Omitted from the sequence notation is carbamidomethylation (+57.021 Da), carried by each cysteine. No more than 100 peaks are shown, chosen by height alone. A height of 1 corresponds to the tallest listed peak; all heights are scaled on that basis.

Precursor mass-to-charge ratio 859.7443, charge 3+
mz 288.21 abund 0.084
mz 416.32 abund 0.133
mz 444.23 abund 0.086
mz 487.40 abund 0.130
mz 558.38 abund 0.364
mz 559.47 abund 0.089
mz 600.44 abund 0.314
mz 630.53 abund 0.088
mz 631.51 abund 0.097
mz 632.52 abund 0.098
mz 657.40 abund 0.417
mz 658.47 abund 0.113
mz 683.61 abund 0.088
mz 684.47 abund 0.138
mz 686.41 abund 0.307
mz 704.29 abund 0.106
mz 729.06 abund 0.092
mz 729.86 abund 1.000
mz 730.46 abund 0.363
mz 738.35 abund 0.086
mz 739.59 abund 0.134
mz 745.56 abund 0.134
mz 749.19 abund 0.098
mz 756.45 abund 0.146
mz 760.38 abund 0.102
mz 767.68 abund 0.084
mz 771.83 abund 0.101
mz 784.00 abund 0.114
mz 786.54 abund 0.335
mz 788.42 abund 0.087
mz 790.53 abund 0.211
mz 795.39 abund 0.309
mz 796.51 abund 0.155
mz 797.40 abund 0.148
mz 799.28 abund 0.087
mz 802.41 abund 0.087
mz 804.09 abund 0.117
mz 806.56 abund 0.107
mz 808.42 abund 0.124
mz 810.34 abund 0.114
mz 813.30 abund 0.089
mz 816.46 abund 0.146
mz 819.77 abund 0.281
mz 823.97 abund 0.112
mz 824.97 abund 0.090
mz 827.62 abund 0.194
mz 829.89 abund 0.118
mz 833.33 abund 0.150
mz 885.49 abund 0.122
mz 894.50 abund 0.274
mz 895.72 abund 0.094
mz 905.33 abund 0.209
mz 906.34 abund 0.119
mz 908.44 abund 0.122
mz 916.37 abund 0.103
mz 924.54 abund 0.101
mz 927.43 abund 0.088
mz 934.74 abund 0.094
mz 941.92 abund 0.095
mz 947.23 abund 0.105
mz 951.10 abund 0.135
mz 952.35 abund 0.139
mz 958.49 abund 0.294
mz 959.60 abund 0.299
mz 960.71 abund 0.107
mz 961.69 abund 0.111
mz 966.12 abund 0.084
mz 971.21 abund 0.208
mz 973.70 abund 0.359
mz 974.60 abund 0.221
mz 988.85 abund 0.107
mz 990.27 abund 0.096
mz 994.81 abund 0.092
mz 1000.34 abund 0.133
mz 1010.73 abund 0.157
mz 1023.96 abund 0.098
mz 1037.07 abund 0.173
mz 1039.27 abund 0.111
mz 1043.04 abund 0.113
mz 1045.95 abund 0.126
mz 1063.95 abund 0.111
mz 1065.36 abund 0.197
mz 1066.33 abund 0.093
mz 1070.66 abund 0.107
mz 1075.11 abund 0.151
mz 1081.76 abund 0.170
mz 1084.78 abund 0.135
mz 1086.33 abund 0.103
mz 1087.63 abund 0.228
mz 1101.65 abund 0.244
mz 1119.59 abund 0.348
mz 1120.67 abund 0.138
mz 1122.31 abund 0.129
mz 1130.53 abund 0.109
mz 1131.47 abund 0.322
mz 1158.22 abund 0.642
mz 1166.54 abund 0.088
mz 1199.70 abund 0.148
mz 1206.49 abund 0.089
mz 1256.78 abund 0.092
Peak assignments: 416.32 y4, 487.40 y5, 558.38 y6, 559.47 y6 13C, 600.44 y12++, 657.40 y7, 658.47 y7 13C, 686.41 y14++, 729.86 y15++, 756.45 y8, 786.54 y16++, 790.53 b9, 894.50 y18++, 905.33 b10, 906.34 b10 13C, 916.37 y9, 951.10 y19++, 973.70 y10, 974.60 y10 13C, 994.81 y20++, 1010.73 b21++, 1081.76 b23++, 1119.59 b12, 1120.67 b12 13C, 1131.47 b24++, 1166.54 b25++, 1199.70 y12, 1206.49 b13, 1256.78 y13
Sequences that fit:
1. GAASSTDSLDTLSN[Deamidated]GPEGCVVAAVAAR: 0.95
Chemical formula: C104H173N31O43S
Calculated mass: 2576.2024 Da
Precursor mass error: +3.4 ppm
Intensity explained: 40%
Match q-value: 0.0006
Residues whose order the peaks leave open: G1-D7, P16-E17, A26-R27

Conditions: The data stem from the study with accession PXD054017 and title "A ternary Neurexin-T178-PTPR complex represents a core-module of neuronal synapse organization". The study covers Mus musculus and Rattus norvegicus. Experimental condition: material: brain membrane fraction; treatment: control IgG affinity purification; method: Orbitrap Elite, CID top10. Digested with trypsin. Fragmentation was carried out by CID. Fragment tolerance: 0.5 m/z.